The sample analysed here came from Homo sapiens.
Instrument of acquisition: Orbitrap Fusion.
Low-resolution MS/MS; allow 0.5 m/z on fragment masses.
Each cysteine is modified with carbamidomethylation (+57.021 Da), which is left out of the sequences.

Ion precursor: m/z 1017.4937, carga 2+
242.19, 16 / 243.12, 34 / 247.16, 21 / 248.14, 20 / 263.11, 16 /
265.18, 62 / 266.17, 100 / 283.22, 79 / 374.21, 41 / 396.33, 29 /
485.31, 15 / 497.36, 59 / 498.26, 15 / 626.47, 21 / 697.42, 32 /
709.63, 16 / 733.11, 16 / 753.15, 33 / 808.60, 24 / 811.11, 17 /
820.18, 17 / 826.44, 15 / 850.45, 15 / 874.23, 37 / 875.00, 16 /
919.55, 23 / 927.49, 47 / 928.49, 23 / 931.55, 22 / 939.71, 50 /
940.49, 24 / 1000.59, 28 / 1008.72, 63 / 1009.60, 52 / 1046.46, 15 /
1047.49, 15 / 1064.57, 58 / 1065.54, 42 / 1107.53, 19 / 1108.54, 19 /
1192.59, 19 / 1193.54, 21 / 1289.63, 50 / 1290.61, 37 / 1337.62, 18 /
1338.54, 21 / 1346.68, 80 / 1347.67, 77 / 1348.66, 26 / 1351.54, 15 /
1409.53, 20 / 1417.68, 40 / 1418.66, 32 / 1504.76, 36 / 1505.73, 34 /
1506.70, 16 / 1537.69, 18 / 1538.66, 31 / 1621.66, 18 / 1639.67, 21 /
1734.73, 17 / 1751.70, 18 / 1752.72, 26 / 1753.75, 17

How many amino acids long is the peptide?
The peptide has 20 residues.

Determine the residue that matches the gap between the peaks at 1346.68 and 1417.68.
gap=71.00; residue=alanine (A); residue mass=71.04

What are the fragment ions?
y2 +QK(+8.01): 283.22
y3 +I: 396.33
y4 +T: 497.36
y5 +E: 626.47
y6 +A: 697.42
y7 +E: 826.44
y8 +T: 927.49
y9 +H: 1064.57
y10 +Q: 1192.59
y11 +P: 1289.63
y12 +G: 1346.68
y13 +A: 1417.68
y13^2: 709.63
y14 +S: 1504.76
y14^2: 753.15
y17^2 +GGQ: 874.23
y18^2 +M: 939.71
b12: 1107.53
b14 +TE: 1337.62
b16 +AE: 1537.69
b18 +TI: 1751.70
y2-H2O: 265.18
y2-NH3: 266.17
y9-H2O: 1046.46
y9-NH3: 1047.49
b17-NH3: 1621.66
b18-NH3: 1734.73
a5: 374.21
precursor-H2O^2: 1008.72
y4 isotope: 498.26
y8 isotope: 928.49
y9 isotope: 1065.54
y11 isotope: 1290.61
y12 isotope: 1347.67
y13 isotope: 1418.66
y14 isotope: 1505.73

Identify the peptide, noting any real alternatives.
GVMGGQSAGPQHTEAETIQK(+8.01) (0.99)

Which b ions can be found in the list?
b12, b14, b16 and b18.

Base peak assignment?
mz=266.17; ion=y2-NH3; description=the last 2 residues (QK), charge 1+ after loss of ammonia

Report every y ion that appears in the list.
y2, y3, y4, y5, y6, y7, y8, y9, y10, y11, y12, y13, y14, y17 and y18.